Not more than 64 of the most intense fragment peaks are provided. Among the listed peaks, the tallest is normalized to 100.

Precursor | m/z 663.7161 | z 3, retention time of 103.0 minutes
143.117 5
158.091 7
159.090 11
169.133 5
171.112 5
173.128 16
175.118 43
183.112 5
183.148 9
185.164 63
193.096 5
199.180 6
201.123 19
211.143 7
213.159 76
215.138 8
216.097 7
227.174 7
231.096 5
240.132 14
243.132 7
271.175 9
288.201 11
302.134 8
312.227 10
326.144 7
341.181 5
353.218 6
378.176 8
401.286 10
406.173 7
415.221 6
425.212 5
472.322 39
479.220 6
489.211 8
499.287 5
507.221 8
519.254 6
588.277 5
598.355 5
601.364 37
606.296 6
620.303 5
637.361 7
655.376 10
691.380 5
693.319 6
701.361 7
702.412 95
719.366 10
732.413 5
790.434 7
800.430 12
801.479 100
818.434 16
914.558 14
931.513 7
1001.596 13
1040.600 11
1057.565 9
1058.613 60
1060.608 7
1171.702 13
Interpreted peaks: y1 +R (175.118) | y2 +L (288.201) | y3 +L (401.286) | y4 +A (472.322) | y5 +E (601.364) | y6 +T (702.412) | y7 +V (801.479) | y8 +I (914.558) | y9 +S (1001.596) | y10 +G (1058.613) | y11 +I (1171.702) | b2 +VL (213.159) | b3 +V (312.227) | b7 (598.355) | b8 +G (655.376) | b9 +Y (818.434) | b10 +I (931.513) | y1-NH3 (158.091) | y2-NH3 (271.175) | y10-H2O (1040.600) | b8-H2O (637.361) | b9-H2O (800.430) | b12-H2O (1057.565) | a2 (185.164) | int(IG-CO) (143.117) | int(IG) (171.112) | int(VT-CO) (173.128) | int(VT-H2O) (183.112) | int(LL-CO) (199.180) | int(VT) (201.123) | int(TGG) (216.097) | int(LL) (227.174) | int(TE) (231.096) | int(TEA) (302.134)
Top candidate: VLVTGGAGYIGSIVTEALLR
Match probability: 0.99
Precursor error: -2.1 ppm
Share of listed intensity explained: 79%
Neutral mass: 1988.126 Da

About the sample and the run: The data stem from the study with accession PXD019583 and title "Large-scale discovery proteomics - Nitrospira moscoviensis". Source species: Nitrospira moscoviensis. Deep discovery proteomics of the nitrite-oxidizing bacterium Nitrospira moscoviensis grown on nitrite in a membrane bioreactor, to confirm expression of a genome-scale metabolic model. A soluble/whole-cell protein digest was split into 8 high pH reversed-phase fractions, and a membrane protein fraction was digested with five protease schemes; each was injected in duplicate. Recorded for this sample: run type: fraction series; strain: M-1; genome: NZ_CP011801.1; material: cells; medium: NOB mineral salts medium with nitrite; setting: membrane bioreactor, steady state; extract: soluble protein fraction, high pH reversed-phase fractionated; fraction: high pH fraction 8. The digestion used trypsin. The spectra were recorded on Q Exactive.